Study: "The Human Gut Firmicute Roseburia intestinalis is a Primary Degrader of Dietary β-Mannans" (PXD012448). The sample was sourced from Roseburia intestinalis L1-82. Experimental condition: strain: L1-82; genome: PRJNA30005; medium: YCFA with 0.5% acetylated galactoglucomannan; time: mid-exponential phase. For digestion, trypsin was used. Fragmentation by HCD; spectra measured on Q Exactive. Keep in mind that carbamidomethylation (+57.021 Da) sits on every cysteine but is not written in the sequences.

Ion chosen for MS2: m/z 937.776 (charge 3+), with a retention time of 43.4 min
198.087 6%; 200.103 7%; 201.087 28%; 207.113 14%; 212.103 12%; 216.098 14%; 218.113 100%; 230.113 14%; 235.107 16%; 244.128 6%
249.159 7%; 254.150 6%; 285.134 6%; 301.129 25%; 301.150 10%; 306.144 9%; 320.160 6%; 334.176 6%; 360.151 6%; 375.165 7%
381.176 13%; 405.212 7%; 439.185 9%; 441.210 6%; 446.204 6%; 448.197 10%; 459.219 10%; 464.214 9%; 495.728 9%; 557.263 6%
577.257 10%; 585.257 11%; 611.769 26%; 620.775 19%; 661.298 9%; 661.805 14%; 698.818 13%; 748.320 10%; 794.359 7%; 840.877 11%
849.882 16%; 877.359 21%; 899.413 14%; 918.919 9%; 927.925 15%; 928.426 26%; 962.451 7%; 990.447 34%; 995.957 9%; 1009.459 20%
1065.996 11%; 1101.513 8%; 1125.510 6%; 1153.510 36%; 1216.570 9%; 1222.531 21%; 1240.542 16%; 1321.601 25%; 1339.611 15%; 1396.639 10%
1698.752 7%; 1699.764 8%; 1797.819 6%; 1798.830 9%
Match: YHFHYELYSVGSSQVGYIASAAYAQ (0.99)
PTMs: none
Formula: C131H179N31O39
Monoisotopic mass: 2810.2976 Da
Matched intensity: 91%
Observed mass: 2810.306 Da
What each peak is:
int(SQ-H2O)	198.087
y(2)-H2O	200.103
y(2)-NH3	201.087
int(AY-CO)	207.113
int(ASA-H2O)	212.103
int(SQ)	216.098
y(2)	218.113
int(ASA)	230.113
int(AY)	235.107
int(SVG)	244.128
int(HF)	285.134
b(2)	301.129
int(ASAA)	301.150
int(AAY)	306.144
int(VGY)	320.160
int(GYI)	334.176
int(GSSQ)	360.151
y(3)	381.176
int(GYIA)	405.212
b(6)++	439.185
b(3)	448.197
b(7)++	495.728
a(4)	557.263
b(8)++	577.257
b(4)	585.257
b(9)-H2O++	611.769
b(9)++	620.775
b(10)-H2O++	661.298
b(10)-H2O++ isotope	661.805
b(11)++	698.818
b(5)	748.320
b(14)-H2O++	840.877
b(14)++	849.882
b(6)	877.359
b(15)++	899.413
b(16)-H2O++	918.919
b(16)++	927.925
b(16)++ isotope	928.426
a(7)	962.451
b(7)	990.447
b(17)++	1009.459
b(18)++	1065.996
b(19)++	1101.513
a(8)	1125.510
b(8)	1153.510
b(9)-H2O	1222.531
b(9)	1240.542
b(10)-H2O	1321.601
b(10)	1339.611
b(11)	1396.639
b(14)	1698.752
b(14) isotope	1699.764
b(15)	1797.819
b(15) isotope	1798.830